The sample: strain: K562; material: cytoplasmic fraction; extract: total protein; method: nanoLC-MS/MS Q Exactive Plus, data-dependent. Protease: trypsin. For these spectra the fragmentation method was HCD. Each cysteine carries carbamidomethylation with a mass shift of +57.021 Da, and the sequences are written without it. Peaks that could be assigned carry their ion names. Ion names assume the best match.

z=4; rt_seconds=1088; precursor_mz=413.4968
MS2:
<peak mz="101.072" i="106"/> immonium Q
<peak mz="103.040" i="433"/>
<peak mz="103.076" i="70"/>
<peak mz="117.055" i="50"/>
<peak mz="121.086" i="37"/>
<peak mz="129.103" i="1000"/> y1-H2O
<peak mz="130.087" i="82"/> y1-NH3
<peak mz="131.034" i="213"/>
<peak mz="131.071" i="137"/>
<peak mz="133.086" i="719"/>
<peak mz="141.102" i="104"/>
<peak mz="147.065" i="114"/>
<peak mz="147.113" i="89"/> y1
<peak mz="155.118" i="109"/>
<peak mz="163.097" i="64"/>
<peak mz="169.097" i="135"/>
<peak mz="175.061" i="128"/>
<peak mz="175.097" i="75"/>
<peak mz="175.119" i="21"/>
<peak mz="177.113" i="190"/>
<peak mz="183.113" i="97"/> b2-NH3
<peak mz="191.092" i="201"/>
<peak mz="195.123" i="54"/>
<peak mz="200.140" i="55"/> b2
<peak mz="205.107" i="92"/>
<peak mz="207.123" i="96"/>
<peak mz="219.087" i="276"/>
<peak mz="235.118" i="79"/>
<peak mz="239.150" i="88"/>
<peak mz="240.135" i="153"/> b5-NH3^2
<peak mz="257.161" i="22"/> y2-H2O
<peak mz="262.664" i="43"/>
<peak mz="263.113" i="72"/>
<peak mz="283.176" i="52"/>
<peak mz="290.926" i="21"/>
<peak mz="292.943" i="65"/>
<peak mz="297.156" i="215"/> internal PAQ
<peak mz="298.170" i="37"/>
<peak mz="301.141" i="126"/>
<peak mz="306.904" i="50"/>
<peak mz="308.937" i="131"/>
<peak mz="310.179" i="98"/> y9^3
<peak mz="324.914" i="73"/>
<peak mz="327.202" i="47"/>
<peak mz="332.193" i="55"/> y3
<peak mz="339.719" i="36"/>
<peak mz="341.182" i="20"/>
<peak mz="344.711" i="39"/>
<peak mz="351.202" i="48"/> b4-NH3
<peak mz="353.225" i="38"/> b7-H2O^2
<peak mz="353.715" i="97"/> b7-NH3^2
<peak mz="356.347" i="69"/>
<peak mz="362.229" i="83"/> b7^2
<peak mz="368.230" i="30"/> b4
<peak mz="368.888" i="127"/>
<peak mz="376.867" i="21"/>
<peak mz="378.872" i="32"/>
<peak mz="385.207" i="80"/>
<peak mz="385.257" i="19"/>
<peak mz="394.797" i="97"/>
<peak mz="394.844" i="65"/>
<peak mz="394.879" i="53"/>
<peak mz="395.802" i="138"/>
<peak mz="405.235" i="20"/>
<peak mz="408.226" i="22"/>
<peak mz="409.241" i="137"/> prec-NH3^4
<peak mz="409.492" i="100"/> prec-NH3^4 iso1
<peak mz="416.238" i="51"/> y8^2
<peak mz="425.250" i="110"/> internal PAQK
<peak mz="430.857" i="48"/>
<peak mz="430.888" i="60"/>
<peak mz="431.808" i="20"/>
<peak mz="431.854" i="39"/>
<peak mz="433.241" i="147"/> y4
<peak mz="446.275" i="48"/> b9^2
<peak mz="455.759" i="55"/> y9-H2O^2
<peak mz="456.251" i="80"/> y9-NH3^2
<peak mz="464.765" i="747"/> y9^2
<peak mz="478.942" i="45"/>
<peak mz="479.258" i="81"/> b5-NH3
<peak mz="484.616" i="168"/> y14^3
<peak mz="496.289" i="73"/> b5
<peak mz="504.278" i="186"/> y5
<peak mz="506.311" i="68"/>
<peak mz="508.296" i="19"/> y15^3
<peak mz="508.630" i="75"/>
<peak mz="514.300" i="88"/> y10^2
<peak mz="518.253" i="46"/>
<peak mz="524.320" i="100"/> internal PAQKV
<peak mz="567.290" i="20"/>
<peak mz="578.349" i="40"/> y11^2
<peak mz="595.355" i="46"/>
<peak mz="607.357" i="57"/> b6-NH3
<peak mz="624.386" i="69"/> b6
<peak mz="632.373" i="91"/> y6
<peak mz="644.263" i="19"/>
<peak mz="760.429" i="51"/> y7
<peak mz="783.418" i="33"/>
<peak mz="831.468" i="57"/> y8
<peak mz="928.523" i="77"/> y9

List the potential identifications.
KAPAQKVPAQKATGQK
Reliability: very high

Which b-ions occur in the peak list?
b2, b4, b5, b6, b7 and b9.

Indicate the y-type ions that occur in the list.
y1, y3, y4, y5, y6, y7, y8, y9, y10, y11, y14 and y15.

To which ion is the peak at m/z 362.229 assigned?
m/z 362.229 is identified as b7^2, representing the first 7 residues (KAPAQKV), charge 2+.